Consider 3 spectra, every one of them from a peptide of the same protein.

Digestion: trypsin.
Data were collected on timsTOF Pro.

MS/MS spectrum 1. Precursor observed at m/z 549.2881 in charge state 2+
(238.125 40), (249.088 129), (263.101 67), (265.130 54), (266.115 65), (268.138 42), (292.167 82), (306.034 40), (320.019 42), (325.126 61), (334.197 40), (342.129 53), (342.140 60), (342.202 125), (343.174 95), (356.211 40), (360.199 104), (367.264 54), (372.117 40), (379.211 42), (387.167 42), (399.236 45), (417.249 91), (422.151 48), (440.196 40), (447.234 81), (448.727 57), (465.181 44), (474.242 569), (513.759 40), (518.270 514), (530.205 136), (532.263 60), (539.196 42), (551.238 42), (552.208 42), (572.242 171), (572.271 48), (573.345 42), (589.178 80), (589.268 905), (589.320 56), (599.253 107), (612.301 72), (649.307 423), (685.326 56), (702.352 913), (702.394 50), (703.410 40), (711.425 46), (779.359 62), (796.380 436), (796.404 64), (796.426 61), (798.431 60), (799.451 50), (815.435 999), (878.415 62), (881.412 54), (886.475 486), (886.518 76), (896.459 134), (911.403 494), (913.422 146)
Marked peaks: 360.199 y3+ +ANR; 474.242 y4+ +N; 589.268 y5+ +D; 702.352 y6+ +I; 815.435 y7+ +L; 886.475 y8+ +A; 343.174 y3-NH3+; 572.242 y5-NH3+; 685.326 y6-NH3+; 265.130 b3-H2O+; 266.115 b3-NH3+; 342.202 LID internal
Ranked matches:
  NPALIDNANR, 0.99
Apparently also in the isolation window: STDFMAANSR, charge 2, m/z 550.25; its peaks: 447.234 y4+; 518.270 y5+; 649.307 y6+; 796.380 y7+; 911.403 y8+

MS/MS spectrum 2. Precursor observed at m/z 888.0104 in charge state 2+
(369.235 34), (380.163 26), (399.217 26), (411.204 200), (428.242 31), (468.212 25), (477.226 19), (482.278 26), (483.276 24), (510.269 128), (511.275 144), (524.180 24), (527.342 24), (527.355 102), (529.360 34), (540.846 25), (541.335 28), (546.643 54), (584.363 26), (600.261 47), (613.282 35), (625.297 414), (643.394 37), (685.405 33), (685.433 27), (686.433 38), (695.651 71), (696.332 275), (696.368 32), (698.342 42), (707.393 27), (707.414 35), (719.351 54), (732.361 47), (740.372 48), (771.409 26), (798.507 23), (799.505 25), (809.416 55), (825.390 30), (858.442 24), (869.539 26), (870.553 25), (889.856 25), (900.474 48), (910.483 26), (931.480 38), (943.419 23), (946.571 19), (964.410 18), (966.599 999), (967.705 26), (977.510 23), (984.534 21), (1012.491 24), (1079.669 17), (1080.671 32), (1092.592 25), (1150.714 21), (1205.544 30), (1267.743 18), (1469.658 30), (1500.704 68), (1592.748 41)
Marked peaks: 527.355 y5+; 685.433 y7+ +GT; 798.507 y8+ +I; 869.539 y9+ +A; 966.599 y10+ +P; 1079.669 y11+ +I; 1150.714 y12+ +A; 411.204 b3+ +[-17.0265]-QWI; 510.269 b4+ +V; 625.297 b5+ +D; 696.332 b6+ +A; 809.416 b7+ +I; 977.510 b9+ +PA; 482.278 a4+
Ranked matches:
  [-17.0265]-QWIVDAIPAIGTPVALK, 0.99

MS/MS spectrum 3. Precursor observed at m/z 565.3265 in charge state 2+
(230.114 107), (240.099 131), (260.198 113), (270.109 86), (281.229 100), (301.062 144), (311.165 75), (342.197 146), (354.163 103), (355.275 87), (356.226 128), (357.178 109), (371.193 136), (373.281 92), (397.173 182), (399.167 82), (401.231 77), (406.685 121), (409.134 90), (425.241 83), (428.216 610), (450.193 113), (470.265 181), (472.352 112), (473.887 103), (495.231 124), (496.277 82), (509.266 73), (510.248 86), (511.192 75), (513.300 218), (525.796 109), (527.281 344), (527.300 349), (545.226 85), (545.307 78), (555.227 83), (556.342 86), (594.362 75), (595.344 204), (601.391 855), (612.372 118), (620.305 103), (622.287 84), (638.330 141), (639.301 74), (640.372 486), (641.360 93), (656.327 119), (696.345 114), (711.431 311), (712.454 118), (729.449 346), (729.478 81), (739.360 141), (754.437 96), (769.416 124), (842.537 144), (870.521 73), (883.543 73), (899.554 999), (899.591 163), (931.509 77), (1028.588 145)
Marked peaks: 260.198 y2+ +LK; 373.281 y3+ +L; 472.352 y4+ +V; 601.391 y5+ +E; 729.449 y6+ +Q; 842.537 y7+ +L; 899.554 y8+ +G; 1028.588 y9+ +E; 711.431 y6-H2O+; 356.226 y6-H2O++; 270.109 b3-H2O+; 739.360 b7-H2O+; 357.178 QEV internal; 371.193 LQE internal; 428.216 EGLQ internal
Ranked matches:
  TEGLQEVLLK, 0.99

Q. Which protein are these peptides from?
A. Vitellogenin-1-like (LOC116055247, A0A8D0DBR7, Sander lucioperca).